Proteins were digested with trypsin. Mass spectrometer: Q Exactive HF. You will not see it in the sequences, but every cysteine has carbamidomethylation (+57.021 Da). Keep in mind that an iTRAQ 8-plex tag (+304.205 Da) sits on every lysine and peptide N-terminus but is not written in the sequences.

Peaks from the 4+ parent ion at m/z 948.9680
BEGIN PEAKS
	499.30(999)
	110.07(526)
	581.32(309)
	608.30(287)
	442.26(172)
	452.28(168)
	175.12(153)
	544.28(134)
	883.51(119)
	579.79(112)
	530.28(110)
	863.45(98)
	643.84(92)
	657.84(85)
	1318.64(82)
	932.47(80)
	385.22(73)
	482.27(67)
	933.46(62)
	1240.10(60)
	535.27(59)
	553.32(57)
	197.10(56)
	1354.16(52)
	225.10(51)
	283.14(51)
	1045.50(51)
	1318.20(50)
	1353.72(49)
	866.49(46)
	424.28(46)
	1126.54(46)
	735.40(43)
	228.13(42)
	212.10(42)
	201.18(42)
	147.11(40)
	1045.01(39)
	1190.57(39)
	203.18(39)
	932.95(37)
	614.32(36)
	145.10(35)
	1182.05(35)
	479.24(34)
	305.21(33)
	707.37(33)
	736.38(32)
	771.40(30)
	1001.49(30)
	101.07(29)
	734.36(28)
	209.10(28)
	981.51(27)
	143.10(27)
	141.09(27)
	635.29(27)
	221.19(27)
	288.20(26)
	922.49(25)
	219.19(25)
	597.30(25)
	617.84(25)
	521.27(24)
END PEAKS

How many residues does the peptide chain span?
A total of 30 residues.

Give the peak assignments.
101.07 imm Q; 110.07 imm H; 175.12 y1; 197.10 int(SH-CO); 209.10 int(HA); 212.10 int(PN); 225.10 int(SH); 228.13 int(VQ); 283.14 int(PGQ); 288.20 y2; 385.22 y3-NH3; 424.28 a1; 442.26 y7++; 452.28 b1; 482.27 y4-NH3; 499.30 y4; 535.27 b7-H2O++; 544.28 b7++; 553.32 a2; 579.79 b8++; 581.32 b2; 597.30 y5-NH3; 608.30 b9++; 614.32 y5; 617.84 y10++; 657.84 b10++; 707.37 b11++; 735.40 b4; 771.40 b12++; 863.45 b5; 866.49 y7-NH3; 883.51 y7; 932.47 b6-H2O; 932.95 y15++; 933.46 b6-NH3; 981.51 y8-NH3; 1001.49 y16++; 1045.01 y17++; 1126.54 y18++; 1182.05 y19-NH3++; 1190.57 y19++; 1240.10 y20++

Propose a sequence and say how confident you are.
FEPGQSHAGVVQYSHNQMQEHVDLRDPNIR 99%

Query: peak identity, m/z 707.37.
That's b11++ at m/z 707.37, in other words the first 11 residues (FEPGQSHAGVV), charge 2+.

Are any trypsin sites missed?
Missed cleavages: 1; C-terminal to R25.

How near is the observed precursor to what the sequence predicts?
The theoretical m/z is 948.9696, which gives an error of -1.7 ppm.

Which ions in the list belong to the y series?
y1, y2, y4, y5, y7, y10, y15, y16, y17, y18, y19 and y20.